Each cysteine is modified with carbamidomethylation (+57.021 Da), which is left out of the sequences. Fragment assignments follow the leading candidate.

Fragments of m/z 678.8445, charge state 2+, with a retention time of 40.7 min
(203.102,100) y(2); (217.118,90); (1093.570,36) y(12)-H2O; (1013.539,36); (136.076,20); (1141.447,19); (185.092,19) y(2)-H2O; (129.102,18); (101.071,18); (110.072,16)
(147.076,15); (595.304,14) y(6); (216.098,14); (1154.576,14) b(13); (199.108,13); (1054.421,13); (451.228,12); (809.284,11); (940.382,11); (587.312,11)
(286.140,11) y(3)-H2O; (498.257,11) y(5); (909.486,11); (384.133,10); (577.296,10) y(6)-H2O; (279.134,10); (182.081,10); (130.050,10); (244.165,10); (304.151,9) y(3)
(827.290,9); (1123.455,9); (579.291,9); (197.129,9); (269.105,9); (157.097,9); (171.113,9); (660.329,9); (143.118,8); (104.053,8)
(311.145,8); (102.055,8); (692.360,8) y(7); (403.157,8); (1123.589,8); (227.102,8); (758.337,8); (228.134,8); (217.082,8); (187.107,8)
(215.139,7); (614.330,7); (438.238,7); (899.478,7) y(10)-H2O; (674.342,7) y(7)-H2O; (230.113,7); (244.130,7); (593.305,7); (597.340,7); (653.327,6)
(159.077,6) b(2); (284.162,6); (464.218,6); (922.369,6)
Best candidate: ASSPPAGPPPPPTPS (very likely, 90%)
Molecular formula: C61H93N15O20; Calculated mass: 1355.6721 Da; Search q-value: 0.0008; Taxon: Mus musculus; Measured neutral mass: 1355.674 Da; Residues whose order the peaks leave open: A1-S2, S3-P8, P14-S15

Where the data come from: Taxon: Mus musculus. No digest: the peptides were measured without adding a protease. For these measurements the instrument was Q Exactive.